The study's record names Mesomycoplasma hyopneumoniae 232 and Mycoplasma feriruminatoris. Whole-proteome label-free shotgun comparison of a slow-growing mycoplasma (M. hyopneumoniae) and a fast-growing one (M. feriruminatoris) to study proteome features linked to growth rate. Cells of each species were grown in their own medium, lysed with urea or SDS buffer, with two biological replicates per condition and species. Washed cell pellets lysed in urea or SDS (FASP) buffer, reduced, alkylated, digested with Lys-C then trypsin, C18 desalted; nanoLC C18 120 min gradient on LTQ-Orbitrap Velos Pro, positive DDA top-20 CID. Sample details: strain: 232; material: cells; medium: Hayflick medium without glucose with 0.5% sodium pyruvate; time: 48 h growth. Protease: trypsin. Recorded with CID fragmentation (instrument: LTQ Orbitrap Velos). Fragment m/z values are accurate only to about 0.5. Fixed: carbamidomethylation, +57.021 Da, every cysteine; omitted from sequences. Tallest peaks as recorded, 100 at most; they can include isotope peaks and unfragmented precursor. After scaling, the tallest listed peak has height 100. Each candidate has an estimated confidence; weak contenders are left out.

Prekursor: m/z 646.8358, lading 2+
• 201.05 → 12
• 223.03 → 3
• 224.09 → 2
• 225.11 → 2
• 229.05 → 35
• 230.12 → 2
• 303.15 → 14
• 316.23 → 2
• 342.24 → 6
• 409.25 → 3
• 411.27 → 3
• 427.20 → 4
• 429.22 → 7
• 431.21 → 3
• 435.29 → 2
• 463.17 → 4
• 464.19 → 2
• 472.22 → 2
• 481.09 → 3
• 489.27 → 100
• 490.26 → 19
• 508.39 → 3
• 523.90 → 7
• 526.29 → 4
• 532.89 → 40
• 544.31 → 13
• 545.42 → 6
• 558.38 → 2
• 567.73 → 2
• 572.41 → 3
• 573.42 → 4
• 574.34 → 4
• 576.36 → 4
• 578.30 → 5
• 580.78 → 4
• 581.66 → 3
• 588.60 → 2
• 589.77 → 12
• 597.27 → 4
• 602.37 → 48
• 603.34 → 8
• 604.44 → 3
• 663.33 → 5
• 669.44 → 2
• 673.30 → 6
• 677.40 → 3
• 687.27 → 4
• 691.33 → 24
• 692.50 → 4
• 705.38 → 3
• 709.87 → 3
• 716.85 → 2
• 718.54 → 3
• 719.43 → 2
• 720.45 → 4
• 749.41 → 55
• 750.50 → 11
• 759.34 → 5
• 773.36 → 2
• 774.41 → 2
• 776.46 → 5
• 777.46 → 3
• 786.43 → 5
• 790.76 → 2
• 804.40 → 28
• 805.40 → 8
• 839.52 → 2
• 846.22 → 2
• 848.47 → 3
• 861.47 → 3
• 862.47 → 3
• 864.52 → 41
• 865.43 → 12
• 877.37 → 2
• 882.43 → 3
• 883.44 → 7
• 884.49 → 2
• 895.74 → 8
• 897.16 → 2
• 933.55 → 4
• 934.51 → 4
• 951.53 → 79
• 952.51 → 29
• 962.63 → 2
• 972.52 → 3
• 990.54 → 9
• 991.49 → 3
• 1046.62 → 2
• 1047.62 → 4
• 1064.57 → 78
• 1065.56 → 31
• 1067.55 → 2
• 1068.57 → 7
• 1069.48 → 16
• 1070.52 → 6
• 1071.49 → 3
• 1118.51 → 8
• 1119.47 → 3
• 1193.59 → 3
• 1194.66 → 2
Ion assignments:
a(2)	201.05
b(2)	229.05
y(2)	303.15
b(3)	342.24
b(4)-H2O	411.27
b(4)	429.22
y(3)-NH3	472.22
y(3)	489.27
y(3) iso1	490.26
b(5)-H2O	526.29
y(8) 2+	532.89
b(5)	544.31
b(5) iso1	545.42
y(4)	602.37
y(4) iso1	603.34
a(6)	663.33
b(6)-H2O	673.30
b(6)	691.33
b(6) iso1	692.50
y(5)	749.41
y(5) iso1	750.50
a(7)	776.46
b(7)-H2O	786.43
b(7)	804.40
b(7) iso1	805.40
y(6)	864.52
y(6) iso1	865.43
y(7)-H2O	933.55
y(7)	951.53
y(7) iso1	952.51
b(8)-H2O	972.52
b(8)	990.54
b(8) iso1	991.49
y(8)-NH3	1047.62
y(8)	1064.57
y(8) iso1	1065.56
b(9)	1118.51
b(9) iso1	1119.47
y(9)	1193.59
y(9) iso1	1194.66
Best match: VEISDFIWQR
Probability: 99%
Lower-ranked matches: none
PTMs: none
Elemental formula: C60H89N15O17
Precursor error: +0.7 ppm
Explained intensity: 79%
Backbone bonds with an ion: 9 of 9
Source protein: Oligopeptide transport system permease protein (oppB, Q601N3)
Position in protein: 144-153
Neutral mass: 1291.657 Da